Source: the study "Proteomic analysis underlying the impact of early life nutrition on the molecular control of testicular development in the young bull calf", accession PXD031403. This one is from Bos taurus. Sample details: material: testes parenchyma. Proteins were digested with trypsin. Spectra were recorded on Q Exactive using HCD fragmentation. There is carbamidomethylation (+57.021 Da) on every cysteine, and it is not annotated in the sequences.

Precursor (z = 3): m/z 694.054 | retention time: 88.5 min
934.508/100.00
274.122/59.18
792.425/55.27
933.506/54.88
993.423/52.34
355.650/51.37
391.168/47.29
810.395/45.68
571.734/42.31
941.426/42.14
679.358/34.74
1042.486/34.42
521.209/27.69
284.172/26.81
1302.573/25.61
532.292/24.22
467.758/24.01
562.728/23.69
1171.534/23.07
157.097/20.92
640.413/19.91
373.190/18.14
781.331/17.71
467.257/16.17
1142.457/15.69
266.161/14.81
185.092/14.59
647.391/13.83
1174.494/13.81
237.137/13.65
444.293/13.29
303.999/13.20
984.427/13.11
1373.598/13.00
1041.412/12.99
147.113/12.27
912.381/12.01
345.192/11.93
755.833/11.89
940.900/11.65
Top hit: HVPSLILETQGIPYTLNGK, probability 60%; or VHLAKSSGSALTVWGTGRPR, probability 5%
Different peptides fit this precursor.
Fragment matches (first sequence): 147.113 is y1, 237.137 is b2, 647.391 is b6, 792.425 is y7